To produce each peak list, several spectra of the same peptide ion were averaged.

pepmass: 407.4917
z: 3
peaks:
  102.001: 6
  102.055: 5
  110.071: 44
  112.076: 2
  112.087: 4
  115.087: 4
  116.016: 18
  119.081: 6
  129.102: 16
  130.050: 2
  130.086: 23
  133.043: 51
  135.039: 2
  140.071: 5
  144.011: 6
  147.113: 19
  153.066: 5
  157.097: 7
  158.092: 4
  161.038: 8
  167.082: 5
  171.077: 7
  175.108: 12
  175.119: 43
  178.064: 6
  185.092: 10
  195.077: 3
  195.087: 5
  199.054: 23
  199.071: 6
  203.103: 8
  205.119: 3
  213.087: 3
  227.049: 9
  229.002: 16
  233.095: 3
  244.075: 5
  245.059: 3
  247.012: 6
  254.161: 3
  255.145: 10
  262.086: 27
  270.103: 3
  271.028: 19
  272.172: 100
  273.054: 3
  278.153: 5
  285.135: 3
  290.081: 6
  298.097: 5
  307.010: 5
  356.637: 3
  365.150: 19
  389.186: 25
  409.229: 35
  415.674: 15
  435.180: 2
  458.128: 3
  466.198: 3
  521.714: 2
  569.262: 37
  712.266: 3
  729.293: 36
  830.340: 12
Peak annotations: 175.119 y1 +R, 272.172 y2 +P, 409.229 y3 +H, 205.119 y3^2, 569.262 y4 +C[Carbamidomethyl], 285.135 y4^2, 729.293 y5 +C[Carbamidomethyl], 365.150 y5^2, 830.340 y6 +T, 415.674 y6^2, 466.198 y7^2 +T, 290.081 b2 +C[Carbamidomethyl]E, 158.092 y1-17, 254.161 y2-18, 255.145 y2-17, 712.266 y5-17, 356.637 y5-17^2, 521.714 y8-18^2, 133.043 a1, 262.086 a2, 175.108 int(TT-28), 185.092 int(TT-18), 203.103 int(TT), 270.103 int(C[Carbamidomethyl]H-28), 298.097 int(C[Carbamidomethyl]H), 458.128 int(C[Carbamidomethyl]C[Carbamidomethyl]H), 102.055 immonium E, 110.071 immonium H, 112.087 immonium R-17
Sequences that fit:
1. C[Carbamidomethyl]ETTC[Carbamidomethyl]C[Carbamidomethyl]HPR, 0.99
Chemical formula: C45H73N17O17S3; Monoisotopic mass: 1219.4532 Da; Share of listed intensity explained: 64%; Backbone bonds with an ion: 7 of 8

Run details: The sample comes from Homo sapiens. Fragmentation by HCD.